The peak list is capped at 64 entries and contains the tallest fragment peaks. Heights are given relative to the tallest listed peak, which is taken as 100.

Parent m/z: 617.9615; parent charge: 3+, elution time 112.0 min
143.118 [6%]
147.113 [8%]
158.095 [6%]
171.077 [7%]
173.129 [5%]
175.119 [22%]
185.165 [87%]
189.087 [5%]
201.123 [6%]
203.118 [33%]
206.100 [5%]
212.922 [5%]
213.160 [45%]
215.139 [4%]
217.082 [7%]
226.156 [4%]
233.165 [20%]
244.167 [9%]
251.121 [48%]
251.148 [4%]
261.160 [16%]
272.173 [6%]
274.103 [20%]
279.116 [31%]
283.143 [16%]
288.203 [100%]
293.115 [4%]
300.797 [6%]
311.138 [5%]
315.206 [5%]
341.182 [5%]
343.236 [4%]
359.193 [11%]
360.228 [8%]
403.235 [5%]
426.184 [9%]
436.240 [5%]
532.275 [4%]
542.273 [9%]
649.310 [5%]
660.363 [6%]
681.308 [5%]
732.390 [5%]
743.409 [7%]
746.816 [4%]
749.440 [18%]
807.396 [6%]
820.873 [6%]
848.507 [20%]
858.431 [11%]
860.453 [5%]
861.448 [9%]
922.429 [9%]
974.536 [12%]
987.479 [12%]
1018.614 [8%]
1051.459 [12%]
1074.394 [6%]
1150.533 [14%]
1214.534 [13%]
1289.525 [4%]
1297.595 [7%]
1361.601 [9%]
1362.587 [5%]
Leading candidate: VLFMFYEDM[+15.9949]KEDIR
Probability correct: 0.99
Formula: C84H126N18O25S2 | Monoisotopic mass: 1850.8583 Da | Error: +2.4 ppm | Matched intensity: 65% | Bond coverage: 12 of 13 | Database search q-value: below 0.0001
Annotation: 288.203 y2; 185.165 a2; 251.121 internal FM-28; 213.160 b2; 279.116 internal FM; 175.119 y1; 233.165 internal LF-28; 261.160 internal LF; 283.143 internal FY-28; 1150.533 y9-64; 1214.534 y9; 987.479 y8-64; 1051.459 y8; 858.431 y7-64; 1361.601 y10; 922.429 y7; 426.184 internal FMF; 360.228 b3; 1297.595 y10-64; 807.396 y6; 158.095 y1-17; 660.363 y5; 403.235 y3; 649.310 y10-64^2; 311.138 internal FY; 681.308 y10^2; 293.115 internal YE; 746.816 y11^2; 532.275 y4
Further peaks fit a co-eluting peptide: TDGLVSLLTTSK (2+), giving 147.113 y1; 217.082 b2; 274.103 b3; 436.240 y4; 749.440 y7; 848.507 y8; 1018.614 y10

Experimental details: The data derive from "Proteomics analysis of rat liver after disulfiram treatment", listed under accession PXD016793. Sample species: Rattus norvegicus. Sample details: strain: Sprague-Dawley; material: liver; treatment: disulfiram; dose: 100 mg/kg body weight; medium: standard diet; time: 12 weeks. The digest was prepared with trypsin. Acquired on Q Exactive with HCD.